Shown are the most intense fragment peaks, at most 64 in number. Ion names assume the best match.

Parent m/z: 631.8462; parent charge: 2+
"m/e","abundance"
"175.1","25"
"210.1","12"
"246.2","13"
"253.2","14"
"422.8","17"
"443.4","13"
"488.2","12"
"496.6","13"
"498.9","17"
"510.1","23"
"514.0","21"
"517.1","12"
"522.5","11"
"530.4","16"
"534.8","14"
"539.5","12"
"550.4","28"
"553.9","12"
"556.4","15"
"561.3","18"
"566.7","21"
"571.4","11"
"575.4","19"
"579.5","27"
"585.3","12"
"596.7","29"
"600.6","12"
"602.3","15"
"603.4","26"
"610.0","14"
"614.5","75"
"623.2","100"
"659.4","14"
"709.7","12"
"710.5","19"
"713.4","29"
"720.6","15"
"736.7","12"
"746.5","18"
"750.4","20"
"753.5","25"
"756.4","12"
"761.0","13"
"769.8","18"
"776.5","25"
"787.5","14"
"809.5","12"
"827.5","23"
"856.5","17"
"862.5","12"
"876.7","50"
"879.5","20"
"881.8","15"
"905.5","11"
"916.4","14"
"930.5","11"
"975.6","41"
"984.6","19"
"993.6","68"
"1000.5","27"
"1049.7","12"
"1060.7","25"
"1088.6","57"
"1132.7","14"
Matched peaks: 175.1 y1 +R; 550.4 y4 +YVL; 750.4 y6 +AE; 993.6 y8 +GE(cam); 575.4 y9++ +R; 713.4 b6; 975.6 b8 +YV; 1088.6 b9 +L; 253.2 b2-NH3; 623.2 prec-H2O++
Assignment: LRGE(cam)AEYVLR
Match probability: 60%
Also possible: LRGEAE(cam)YVLR - 10%; something unlisted - 30%
Too few site-determining ions to place the modification firmly.
Precursor neutral mass: 1261.678 Da

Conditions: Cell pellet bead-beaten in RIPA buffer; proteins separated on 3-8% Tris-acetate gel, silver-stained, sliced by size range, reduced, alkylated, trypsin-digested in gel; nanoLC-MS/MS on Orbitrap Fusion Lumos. Recorded for this sample: run type: fraction series; organism: Candidatus Nanohaloarchaeum antarcticus with Halorubrum lacusprofundi (enrichment co-culture); material: cells (whole cell protein extract); extract: SDS-PAGE gel slice, in-gel trypsin digest; fraction: gel slice 175-315 kDa. Proteins were proteolysed with trypsin. The data come from Orbitrap Fusion Lumos. Fragment masses are of low resolution, good to about 0.5 m/z.